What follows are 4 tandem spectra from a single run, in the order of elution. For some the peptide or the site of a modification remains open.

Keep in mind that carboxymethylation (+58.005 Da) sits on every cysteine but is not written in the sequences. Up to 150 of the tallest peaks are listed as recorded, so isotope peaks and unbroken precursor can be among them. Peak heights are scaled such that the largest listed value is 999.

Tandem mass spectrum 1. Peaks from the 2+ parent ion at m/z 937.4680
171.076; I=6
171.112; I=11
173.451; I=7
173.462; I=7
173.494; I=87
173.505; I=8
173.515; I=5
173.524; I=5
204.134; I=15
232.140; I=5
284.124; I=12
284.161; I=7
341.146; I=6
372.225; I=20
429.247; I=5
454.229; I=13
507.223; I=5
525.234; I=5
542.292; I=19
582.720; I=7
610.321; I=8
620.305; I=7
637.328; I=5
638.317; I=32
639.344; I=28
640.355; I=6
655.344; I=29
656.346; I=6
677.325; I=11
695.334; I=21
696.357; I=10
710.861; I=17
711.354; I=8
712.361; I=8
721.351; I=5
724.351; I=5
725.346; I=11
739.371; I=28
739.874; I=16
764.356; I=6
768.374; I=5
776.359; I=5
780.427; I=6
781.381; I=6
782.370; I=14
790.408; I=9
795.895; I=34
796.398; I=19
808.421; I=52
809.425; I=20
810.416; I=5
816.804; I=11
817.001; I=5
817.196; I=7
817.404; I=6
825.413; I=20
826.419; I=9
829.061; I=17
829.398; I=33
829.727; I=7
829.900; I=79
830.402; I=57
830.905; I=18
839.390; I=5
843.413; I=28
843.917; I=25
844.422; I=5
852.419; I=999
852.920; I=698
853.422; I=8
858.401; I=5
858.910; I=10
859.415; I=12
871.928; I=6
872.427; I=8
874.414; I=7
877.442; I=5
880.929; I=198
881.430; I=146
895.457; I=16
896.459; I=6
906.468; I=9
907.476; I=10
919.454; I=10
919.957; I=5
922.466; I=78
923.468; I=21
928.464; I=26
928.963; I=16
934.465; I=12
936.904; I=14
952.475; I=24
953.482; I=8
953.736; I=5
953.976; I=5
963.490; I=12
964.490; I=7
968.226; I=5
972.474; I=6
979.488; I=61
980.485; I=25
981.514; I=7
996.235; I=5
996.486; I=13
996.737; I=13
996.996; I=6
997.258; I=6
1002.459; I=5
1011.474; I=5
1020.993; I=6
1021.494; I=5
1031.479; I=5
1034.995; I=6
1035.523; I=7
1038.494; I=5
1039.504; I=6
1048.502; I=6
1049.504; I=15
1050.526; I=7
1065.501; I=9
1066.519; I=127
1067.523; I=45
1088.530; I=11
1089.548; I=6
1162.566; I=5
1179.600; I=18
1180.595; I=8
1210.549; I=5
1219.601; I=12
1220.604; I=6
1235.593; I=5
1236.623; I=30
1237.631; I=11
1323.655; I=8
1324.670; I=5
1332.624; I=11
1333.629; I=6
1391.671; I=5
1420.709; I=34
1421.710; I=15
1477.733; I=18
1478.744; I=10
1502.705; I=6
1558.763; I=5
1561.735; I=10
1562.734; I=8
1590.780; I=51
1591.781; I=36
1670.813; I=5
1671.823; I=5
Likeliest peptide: IGP[+15.9949]P[+15.9949]GPSGISGPP[+15.9949]GP[+15.9949]P[+15.9949]GPAGK (0.75)
Fragment matches:
171.076,int(GP[+15.9949])
171.112,b2
204.134,y2
284.124,int(GP[+15.9949]P[+15.9949])
284.161,b3
341.146,int(GP[+15.9949]P[+15.9949]G)
372.225,y4
429.247,y5
454.229,b5
525.234,int(P[+15.9949]P[+15.9949]GPSG)
542.292,y6
610.321,a7
620.305,b7-H2O
638.317,b7
655.344,y7
656.346,y7+i
677.325,b8-H2O
695.334,b8
710.861,y16^2
712.361,y8
739.371,y17^2
739.874,y17^2+i
780.427,a9
790.408,b9-H2O
795.895,y18^2
796.398,y18^2+i
808.421,b9
809.425,b9+i
825.413,y9
826.419,y9+i
843.413,y19-H2O^2
843.917,y19-H2O^2+i
844.422,y19-H2O^2+2i
852.419,y19^2
852.920,y19^2+i
853.422,y19^2+2i
871.928,y20-H2O^2
872.427,y20-H2O^2+i
877.442,b10-H2O
880.929,y20^2
881.430,y20^2+i
895.457,b10
896.459,b10+i
922.466,y10
923.468,y10+i
928.464,precursor-H2O^2
928.963,precursor-H2O^2+i
934.465,b11-H2O
952.475,b11
953.482,b11+i
979.488,y11
980.485,y11+i
1048.502,y12-H2O
1049.504,y12-NH3
1066.519,y12
1067.523,y12+i
1162.566,b13
1179.600,y13
1180.595,y13+i
1219.601,b14
1220.604,b14+i
1236.623,y14
1237.631,y14+i
1323.655,y15
1420.709,y16
1421.710,y16+i
1477.733,y17
1478.744,y17+i
1502.705,b17
1590.780,y18
1591.781,y18+i
1670.813,b19
1671.823,b19+i

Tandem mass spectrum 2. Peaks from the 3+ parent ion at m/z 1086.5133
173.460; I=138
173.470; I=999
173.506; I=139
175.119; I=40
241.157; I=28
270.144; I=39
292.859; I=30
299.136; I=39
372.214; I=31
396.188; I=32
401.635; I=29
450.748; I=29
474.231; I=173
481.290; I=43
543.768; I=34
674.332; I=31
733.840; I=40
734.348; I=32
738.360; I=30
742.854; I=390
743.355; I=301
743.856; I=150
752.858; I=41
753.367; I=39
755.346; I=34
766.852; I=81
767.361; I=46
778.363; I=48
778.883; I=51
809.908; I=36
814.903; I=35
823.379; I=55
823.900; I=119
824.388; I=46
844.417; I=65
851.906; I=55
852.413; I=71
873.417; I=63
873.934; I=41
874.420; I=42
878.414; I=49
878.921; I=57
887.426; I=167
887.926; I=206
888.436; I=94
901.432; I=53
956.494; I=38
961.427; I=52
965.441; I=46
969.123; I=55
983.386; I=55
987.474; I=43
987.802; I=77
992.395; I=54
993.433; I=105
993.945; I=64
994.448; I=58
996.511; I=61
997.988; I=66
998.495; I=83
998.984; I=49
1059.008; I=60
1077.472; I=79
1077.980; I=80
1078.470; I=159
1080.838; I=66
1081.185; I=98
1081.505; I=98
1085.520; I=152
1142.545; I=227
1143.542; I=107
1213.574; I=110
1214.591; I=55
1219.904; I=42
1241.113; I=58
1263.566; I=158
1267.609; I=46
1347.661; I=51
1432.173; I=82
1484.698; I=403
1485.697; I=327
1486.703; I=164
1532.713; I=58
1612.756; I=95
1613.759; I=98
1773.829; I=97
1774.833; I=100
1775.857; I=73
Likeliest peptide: GPSGPP[+15.9949]GPDGNKGEP[+15.9949]GVLGAP[+15.9949]GTAGPSGP[+15.9949]SGLP[+15.9949]GER (0.35)
Fragment matches:
175.119,y1
270.144,int(P[+15.9949]GV)
299.136,b4
396.188,b5
474.231,y4
733.840,y16-H2O^2
734.348,y16-H2O^2+i
742.854,y16^2
743.355,y16^2+i
743.856,y16^2+2i
766.852,b17^2
778.363,y17^2
844.417,y8
851.906,b19^2
852.413,b19^2+i
878.414,b20-H2O^2
878.921,b20-H2O^2+i
887.426,b20^2
887.926,b20^2+i
901.432,y9
997.988,y22^2
998.495,y22^2+i
1080.838,precursor-NH3^3
1142.545,y12
1143.542,y12+i
1213.574,y13
1263.566,b14
1484.698,y16
1485.697,y16+i
1486.703,y16+2i
1532.713,b17
1612.756,y18
1613.759,y18+i
1773.829,b20
1774.833,b20+i

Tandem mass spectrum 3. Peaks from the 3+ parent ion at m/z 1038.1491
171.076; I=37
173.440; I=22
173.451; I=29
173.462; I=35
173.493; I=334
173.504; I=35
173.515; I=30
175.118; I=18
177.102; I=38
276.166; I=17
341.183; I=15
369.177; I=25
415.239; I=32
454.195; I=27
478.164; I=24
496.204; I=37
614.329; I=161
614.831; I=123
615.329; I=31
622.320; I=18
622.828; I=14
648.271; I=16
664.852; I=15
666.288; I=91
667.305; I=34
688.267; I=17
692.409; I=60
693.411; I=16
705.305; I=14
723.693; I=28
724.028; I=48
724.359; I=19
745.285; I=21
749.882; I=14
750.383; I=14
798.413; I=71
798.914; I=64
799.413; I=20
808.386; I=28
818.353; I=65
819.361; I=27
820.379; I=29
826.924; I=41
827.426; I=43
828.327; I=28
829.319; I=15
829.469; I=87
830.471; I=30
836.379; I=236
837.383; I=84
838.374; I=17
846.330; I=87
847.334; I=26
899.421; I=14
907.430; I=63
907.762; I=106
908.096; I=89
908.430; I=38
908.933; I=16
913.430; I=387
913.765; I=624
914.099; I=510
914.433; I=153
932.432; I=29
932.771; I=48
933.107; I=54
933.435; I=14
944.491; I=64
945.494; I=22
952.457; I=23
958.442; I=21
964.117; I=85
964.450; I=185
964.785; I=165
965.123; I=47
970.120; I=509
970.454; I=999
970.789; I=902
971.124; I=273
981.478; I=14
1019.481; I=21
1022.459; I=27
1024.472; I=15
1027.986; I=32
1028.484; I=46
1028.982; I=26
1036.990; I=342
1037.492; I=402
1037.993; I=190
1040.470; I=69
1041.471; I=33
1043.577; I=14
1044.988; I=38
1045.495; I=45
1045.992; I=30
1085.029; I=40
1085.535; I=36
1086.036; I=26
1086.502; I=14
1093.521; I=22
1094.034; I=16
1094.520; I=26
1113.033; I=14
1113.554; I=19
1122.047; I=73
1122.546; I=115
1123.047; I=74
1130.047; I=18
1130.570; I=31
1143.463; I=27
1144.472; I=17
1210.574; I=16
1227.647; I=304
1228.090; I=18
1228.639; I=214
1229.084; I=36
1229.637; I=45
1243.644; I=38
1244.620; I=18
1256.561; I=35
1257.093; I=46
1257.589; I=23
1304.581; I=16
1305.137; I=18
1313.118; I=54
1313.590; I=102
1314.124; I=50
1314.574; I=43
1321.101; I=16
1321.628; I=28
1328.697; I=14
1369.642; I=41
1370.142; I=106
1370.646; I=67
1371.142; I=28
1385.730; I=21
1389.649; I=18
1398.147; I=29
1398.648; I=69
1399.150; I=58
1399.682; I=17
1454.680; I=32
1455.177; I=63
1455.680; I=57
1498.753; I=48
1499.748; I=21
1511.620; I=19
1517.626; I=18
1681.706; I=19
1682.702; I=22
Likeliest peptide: GFP[+15.9949]GP[+15.9949]P[+15.9949]GPDGLP[+15.9949]GSM[+15.9949]GP[+15.9949]P[+15.9949]GTPSVDHGFLVTR (0.55); alternatively GFP[+15.9949]GP[+15.9949]P[+15.9949]GP[+15.9949]DGLP[+15.9949]GSM[+15.9949]GPP[+15.9949]GTPSVDHGFLVTR (0.10)
Too few site-determining ions to place the modification firmly.
Fragment matches (top candidate):
175.118,y1
177.102,a2
276.166,y2
341.183,int(GLP[+15.9949]G)
369.177,int(P[+15.9949]GTP)
415.239,y7^2
454.195,int(P[+15.9949]GP[+15.9949]P[+15.9949]G)
496.204,int(P[+15.9949]P[+15.9949]GPD)
614.329,y11^2
614.831,y11^2+i
615.329,y11^2+2i
664.852,y12^2
692.409,y6
693.411,y6+i
749.882,y14^2
750.383,y14^2+i
829.469,y7
830.471,y7+i
932.432,y28^3
932.771,y28^3+i
933.107,y28^3+2i
933.435,y28^3+3i
944.491,y8
945.494,y8+i
970.120,y29^3
970.454,y29^3+i
970.789,y29^3+2i
971.124,y29^3+3i
1022.459,b11-H2O
1027.986,y20-H2O^2
1028.484,y20-NH3^2
1028.982,y20-NH3^2+i
1040.470,b11
1041.471,b11+i
1043.577,y9
1085.029,y21-NH3^2
1085.535,y21-NH3^2+i
1086.036,y21-NH3^2+2i
1093.521,y21^2
1113.033,y22-H2O^2
1113.554,y10-NH3
1122.047,y22^2
1122.546,y22^2+i
1123.047,y22^2+2i
1227.647,y11
1228.090,y24^2
1313.118,y26^2
1328.697,y12
1369.642,y27^2
1370.142,y27^2+i
1370.646,y27^2+2i
1371.142,y27^2+3i
1385.730,y13
1389.649,y28-NH3^2
1398.147,y28^2
1398.648,y28^2+i
1399.150,y28^2+2i
1454.680,y29^2
1455.177,y29^2+i
1455.680,y29^2+2i
1498.753,y14
1499.748,y14+i

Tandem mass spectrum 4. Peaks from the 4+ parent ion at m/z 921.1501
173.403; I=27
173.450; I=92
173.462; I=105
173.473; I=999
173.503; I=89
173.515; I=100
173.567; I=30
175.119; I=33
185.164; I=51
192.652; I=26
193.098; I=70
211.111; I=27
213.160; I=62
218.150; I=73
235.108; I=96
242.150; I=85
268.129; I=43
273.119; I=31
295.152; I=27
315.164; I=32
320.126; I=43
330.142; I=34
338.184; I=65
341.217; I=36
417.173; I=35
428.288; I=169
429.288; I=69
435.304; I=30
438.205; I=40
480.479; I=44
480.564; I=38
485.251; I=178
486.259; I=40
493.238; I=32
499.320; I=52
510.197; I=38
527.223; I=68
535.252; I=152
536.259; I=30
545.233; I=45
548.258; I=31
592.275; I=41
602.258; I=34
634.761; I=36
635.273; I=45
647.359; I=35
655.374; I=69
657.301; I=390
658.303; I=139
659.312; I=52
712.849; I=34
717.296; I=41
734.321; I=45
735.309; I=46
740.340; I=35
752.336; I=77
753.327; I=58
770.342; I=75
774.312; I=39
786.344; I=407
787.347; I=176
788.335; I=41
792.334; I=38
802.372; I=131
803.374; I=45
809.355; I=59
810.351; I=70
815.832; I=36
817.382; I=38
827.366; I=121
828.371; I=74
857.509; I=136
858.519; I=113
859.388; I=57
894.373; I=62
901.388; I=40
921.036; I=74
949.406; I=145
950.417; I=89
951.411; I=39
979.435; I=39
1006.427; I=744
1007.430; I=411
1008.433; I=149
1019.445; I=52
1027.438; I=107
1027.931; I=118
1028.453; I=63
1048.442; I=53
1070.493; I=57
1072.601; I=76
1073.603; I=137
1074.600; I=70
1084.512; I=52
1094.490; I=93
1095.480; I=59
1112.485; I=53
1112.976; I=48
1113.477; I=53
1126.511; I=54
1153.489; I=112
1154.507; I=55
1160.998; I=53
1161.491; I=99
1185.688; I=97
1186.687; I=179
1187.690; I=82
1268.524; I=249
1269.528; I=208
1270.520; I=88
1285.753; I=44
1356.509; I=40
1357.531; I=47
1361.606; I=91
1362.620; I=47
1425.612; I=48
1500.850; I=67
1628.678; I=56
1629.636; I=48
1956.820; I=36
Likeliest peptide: GSQGSQGPAGPP[+15.9949]GP[+15.9949]PGPP[+15.9949]GPP[+15.9949]GPSGGGYDFGYEGDFYR (0.35); alternatively GSQGSQGPAGP[+15.9949]PGPP[+15.9949]GPP[+15.9949]GPP[+15.9949]GPSGGGYDFGYEGDFYR (0.35)
Too few site-determining ions to place the modification firmly.
Fragment matches (top candidate):
175.119,y1
268.129,int(GPP[+15.9949])
273.119,b3
320.126,int(DFG)
330.142,b4
338.184,y2
417.173,b5
485.251,y3
493.238,int(PAGPP[+15.9949]G)
527.223,b6-H2O
535.252,int(PP[+15.9949]GP[+15.9949]PG)
536.259,int(PP[+15.9949]GP[+15.9949]PG)+i
545.233,b6
602.258,b7
634.761,y10^2
657.301,y5
658.303,y5+i
659.312,y5+2i
752.336,b9-H2O
753.327,b9-NH3
770.342,b9
786.344,y6
787.347,y6+i
809.355,b10-H2O
827.366,b10
828.371,b10+i
949.406,y7
950.417,y7+i
1006.427,y8
1007.430,y8+i
1008.433,y8+2i
1019.445,b12-H2O
1027.438,y19^2
1027.931,y19^2+i
1094.490,b13
1153.489,y9
1160.998,y22^2
1161.491,y22^2+i
1268.524,y10
1269.528,y10+i
1361.606,b16
1362.620,b16+i
1956.820,y18

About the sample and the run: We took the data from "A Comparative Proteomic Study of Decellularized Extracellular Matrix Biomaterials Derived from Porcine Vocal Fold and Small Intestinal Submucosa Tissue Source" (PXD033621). Organism(s): Sus scrofa. Recorded for this sample: material: small intestinal submucosa; treatment: decellularized (commercial). The protease used was trypsin. Which instrument? Orbitrap Fusion.